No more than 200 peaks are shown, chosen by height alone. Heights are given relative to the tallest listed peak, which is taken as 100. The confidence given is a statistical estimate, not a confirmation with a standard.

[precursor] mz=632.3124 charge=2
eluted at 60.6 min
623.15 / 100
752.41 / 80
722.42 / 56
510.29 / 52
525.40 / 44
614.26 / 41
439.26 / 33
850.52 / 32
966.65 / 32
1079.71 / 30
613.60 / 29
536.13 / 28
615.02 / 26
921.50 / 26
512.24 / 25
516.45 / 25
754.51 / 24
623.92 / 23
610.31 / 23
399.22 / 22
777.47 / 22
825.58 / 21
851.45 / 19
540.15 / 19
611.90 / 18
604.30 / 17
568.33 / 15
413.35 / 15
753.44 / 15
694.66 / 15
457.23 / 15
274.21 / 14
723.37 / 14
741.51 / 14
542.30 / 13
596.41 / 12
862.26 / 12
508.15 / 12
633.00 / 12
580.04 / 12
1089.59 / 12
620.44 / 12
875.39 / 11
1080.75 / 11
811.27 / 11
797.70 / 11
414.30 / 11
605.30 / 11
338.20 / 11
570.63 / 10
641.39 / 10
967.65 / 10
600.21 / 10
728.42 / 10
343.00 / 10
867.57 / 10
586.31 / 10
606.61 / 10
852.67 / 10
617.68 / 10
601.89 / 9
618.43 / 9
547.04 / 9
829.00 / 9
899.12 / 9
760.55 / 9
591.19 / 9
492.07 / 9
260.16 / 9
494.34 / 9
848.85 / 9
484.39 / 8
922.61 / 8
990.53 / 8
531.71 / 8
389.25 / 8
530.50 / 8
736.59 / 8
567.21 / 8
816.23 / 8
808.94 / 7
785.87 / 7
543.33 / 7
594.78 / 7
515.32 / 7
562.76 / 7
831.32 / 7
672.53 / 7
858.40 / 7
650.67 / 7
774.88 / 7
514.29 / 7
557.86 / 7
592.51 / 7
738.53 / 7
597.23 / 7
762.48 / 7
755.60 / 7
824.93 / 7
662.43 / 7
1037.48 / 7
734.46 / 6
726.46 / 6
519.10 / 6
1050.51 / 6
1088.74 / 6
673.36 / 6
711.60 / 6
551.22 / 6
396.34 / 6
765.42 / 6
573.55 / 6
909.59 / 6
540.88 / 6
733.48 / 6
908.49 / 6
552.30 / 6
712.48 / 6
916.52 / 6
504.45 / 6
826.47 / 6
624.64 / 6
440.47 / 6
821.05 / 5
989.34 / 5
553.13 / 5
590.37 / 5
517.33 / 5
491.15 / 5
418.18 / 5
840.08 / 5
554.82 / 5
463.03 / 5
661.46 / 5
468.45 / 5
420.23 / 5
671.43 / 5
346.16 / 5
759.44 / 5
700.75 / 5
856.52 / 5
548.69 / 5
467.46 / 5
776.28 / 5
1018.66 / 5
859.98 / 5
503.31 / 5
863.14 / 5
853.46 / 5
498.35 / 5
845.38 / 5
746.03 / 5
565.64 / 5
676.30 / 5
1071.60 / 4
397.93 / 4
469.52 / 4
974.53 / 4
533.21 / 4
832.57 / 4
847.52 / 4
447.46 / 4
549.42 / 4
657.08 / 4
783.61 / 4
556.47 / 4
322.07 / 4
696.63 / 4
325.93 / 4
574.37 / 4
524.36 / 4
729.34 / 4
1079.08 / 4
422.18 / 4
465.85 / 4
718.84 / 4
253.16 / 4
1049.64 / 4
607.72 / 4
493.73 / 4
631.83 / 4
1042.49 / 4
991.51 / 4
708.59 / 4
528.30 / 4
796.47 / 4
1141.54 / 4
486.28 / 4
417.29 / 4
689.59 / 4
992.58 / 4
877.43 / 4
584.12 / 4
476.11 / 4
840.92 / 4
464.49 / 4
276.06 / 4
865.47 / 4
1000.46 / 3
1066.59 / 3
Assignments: 274.21 (y2); 389.25 (y3); 536.13 (y4); 722.42 (y5); 850.52 (y6); 921.50 (y7); 1049.64 (y8); 525.40 (y8++); 343.00 (b3); 542.30 (b5); 728.42 (b6); 875.39 (b7); 990.53 (b8); 1089.59 (b9); 623.15 (parent-H2O++); 723.37 (y5 iso1); 729.34 (b6 iso1); 851.45 (y6 iso1); 922.61 (y7 iso1); 991.51 (b8 iso1)
First choice: N[Deamidated]VQAQWFDVR
Confidence: probable
Runners-up: NVQ[Deamidated]AQWFDVR - outside chance
Modified residues: deamidation on N1; Theoretical neutral mass: 1262.6044 Da; Matched intensity: 21%; Bond coverage: 8 of 9; Order taken from the database: N1-V2

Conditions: Enzyme: trypsin. The spectra come from LTQ Orbitrap Velos, and fragmentation was by CID. Low-resolution MS/MS; allow 0.5 m/z on fragment masses.